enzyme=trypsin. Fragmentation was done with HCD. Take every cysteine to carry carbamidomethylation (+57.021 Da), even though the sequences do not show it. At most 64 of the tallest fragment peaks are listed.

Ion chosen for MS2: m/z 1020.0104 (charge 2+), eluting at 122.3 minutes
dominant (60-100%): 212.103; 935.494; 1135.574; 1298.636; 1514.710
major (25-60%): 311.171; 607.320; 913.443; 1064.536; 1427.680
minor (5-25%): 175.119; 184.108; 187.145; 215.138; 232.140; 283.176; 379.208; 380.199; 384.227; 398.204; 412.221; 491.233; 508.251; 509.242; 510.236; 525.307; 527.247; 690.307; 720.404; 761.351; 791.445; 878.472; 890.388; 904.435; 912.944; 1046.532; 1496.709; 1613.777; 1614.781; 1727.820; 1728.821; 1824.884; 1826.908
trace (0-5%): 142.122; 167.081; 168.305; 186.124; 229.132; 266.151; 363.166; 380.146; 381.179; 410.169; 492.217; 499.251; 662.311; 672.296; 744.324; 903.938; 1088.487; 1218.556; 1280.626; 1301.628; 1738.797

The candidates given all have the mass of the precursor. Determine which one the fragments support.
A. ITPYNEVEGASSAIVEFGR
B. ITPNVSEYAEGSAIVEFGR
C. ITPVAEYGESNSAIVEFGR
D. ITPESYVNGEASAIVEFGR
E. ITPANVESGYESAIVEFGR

B, sequence ITPNVSEYAEGSAIVEFGR. Matched fragment ions of the b and y series: 12 for A, 21 for B, 12 for C, 14 for D and 12 for E.

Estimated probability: 99%
Annotated peaks: 175.119 (y1+), 232.140 (y2+), 379.208 (y3+), 508.251 (y4+), 607.320 (y5+), 720.404 (y6+), 791.445 (y7+), 878.472 (y8+), 935.494 (y9+), 1064.536 (y10+), 1135.574 (y11+), 1298.636 (y12+), 1427.680 (y13+), 1514.710 (y14+), 1613.777 (y15+), 1727.820 (y16+), 1824.884 (y17+), 912.944 (y17++), 215.138 (b2+), 525.307 (b5+), 904.435 (b8+), 1046.532 (y10-H2O+), 1280.626 (y12-H2O+), 1496.709 (y14-H2O+), 903.938 (y17-H2O++), 187.145 (a2+), 184.108 (internal PN-CO), 212.103 (internal PN), 311.171 (internal PNV), 380.146 (internal SEY), 398.204 (internal PNVS), 412.221 (internal TPNV), 527.247 (internal PNVSE), 690.307 (internal PNVSEY), 913.443 (y17++ iso1), 1614.781 (y15+ iso1), 1728.821 (y16+ iso1)